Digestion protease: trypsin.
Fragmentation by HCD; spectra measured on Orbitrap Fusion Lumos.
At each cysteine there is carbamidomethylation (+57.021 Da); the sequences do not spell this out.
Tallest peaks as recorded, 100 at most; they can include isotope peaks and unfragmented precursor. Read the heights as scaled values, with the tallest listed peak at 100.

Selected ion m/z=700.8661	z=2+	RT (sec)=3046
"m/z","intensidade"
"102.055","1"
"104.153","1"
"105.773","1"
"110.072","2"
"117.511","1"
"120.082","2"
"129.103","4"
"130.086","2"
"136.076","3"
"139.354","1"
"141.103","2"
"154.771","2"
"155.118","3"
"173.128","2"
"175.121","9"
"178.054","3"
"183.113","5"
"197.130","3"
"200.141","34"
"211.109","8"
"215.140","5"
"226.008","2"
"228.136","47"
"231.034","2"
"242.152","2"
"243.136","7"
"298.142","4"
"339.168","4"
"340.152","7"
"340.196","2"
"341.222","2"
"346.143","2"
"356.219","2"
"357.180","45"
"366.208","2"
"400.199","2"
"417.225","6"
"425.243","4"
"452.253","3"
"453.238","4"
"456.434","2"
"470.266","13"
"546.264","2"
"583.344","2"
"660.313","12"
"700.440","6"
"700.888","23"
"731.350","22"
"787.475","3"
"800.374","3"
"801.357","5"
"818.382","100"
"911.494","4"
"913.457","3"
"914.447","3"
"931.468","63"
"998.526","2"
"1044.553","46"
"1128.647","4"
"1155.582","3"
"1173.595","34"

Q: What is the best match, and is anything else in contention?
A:
* NLELISANENQR (secure, 99%)

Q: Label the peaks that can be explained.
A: 818.382: y7, 931.468: y8, 228.136: b2, 1044.553: y9, 357.180: b3, 1173.595: y10, 200.141: a2, 731.350: y6, 470.266: b4, 660.313: y5, 175.121: y1, 211.109: b2-NH3, 243.136: LE internal, 340.152: b3-NH3, 417.225: y3, 801.357: y7-NH3, 215.140: LE-CO internal, 453.238: b4-NH3, 339.168: b3-H2O, 914.447: y8-NH3, 1155.582: y10-H2O, 800.374: y7-H2O, 913.457: y8-H2O, 452.253: b4-H2O, 546.264: y4, 356.219: LEL internal, 400.199: y3-NH3, 102.055: Imm-E

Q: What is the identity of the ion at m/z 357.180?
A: The annotation at m/z 357.180 is b3, which stands for the first 3 residues (NLE), charge 1+.